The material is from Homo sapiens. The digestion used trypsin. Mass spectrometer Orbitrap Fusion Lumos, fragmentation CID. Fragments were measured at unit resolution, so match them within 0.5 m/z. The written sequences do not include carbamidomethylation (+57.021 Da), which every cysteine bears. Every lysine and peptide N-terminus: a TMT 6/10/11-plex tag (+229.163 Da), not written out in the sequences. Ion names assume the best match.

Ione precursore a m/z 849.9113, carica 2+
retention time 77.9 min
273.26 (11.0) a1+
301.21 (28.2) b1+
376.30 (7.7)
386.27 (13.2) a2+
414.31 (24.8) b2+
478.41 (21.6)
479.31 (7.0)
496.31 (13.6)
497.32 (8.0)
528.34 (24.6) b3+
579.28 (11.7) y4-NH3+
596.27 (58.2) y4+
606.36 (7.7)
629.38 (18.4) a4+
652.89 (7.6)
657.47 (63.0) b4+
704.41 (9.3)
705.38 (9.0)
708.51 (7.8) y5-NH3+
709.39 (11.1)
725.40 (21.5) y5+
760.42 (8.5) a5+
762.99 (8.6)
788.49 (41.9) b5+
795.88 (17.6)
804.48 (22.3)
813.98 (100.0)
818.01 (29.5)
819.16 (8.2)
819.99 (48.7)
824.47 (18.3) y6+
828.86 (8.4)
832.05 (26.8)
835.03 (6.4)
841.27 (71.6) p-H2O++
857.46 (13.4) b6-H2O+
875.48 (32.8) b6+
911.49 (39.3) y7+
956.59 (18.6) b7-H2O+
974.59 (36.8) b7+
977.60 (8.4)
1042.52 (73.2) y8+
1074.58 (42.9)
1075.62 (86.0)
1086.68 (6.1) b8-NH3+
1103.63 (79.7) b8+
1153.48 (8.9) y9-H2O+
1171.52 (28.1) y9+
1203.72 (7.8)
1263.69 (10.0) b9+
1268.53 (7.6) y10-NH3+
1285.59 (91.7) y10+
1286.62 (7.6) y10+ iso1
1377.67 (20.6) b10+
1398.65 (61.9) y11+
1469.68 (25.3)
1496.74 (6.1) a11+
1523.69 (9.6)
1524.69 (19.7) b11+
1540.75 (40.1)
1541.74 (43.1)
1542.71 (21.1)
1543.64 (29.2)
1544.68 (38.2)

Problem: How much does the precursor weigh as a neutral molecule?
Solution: With 1.00728 as the proton mass, (m/z − 1.00728) × 2 = 1697.808 Da.

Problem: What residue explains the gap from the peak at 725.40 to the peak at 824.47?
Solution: The gap equals 99.07 and corresponds to valine (V), which has a residue mass of 99.07.

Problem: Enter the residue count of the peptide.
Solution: A total of 12 residues.

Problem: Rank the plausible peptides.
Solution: AINEMSVECNFR
Probability correct: 99%

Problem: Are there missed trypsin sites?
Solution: It has none.

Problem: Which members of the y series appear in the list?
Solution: y4, y5, y6, y7, y8, y9, y10 and y11.